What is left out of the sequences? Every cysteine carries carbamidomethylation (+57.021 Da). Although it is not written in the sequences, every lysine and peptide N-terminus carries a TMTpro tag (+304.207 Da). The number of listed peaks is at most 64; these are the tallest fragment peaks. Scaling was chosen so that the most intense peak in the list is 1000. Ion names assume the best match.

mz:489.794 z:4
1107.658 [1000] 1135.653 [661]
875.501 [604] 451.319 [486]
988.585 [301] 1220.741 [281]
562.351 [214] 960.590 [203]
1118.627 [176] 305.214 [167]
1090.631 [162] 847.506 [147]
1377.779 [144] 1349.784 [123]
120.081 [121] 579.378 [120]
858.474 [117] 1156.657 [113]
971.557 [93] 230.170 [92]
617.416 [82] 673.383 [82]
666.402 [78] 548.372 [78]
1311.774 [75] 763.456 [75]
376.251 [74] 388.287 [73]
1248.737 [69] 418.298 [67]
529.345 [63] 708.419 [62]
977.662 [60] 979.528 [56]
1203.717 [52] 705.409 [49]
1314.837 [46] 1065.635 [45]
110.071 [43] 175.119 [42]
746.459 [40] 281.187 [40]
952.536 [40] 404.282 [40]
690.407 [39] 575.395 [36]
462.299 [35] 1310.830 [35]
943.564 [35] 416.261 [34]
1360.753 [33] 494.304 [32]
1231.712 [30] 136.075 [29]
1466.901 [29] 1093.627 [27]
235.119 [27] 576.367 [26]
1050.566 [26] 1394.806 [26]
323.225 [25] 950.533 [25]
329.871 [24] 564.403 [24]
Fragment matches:
| m/z | ion |
|---|---|
| 120.081 | immonium F |
| 305.214 | intact tag |
| 451.319 | y1 |
| 562.351 | y2-NH3 |
| 579.378 | y2 |
| 617.416 | b2 |
| 690.407 | y3-H2O |
| 708.419 | y3 |
| 746.459 | b3 |
| 847.506 | a4 |
| 858.474 | b4-NH3 |
| 875.501 | b4 |
| 960.590 | a5 |
| 971.557 | b5-NH3 |
| 988.585 | b5 |
| 1107.658 | a6 |
| 1118.627 | b6-NH3 |
| 1135.653 | b6 |
| 1220.741 | a7 |
| 1231.712 | b7-NH3 |
| 1248.737 | b7 |
| 1349.784 | a8 |
| 1360.753 | b8-NH3 |
| 1377.779 | b8 |
Sequence: RREELFIEQK
Confidence: near certain, 99%
Also possible: -
Chemical formula: C75[13C]14H148N20[15N]4O24
Calculated monoisotopic mass: 1955.1449 Da
Intensity explained: 72%
Protein match: U3 small nucleolar RNA-associated protein NOL7 (Nol7, Q9D7Z3)
Taxon: Mus musculus
Neutral mass: 1955.147 Da
Residues whose order the peaks leave open: R1-R2

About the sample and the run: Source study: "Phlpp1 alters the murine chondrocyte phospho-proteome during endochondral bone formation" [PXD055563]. Sample origin: Mus musculus. Sample details: material: chondrocytes; extract: total protein (unenriched); fraction: 03. The proteins had been digested by trypsin. Note that the instrument was Orbitrap Fusion Lumos.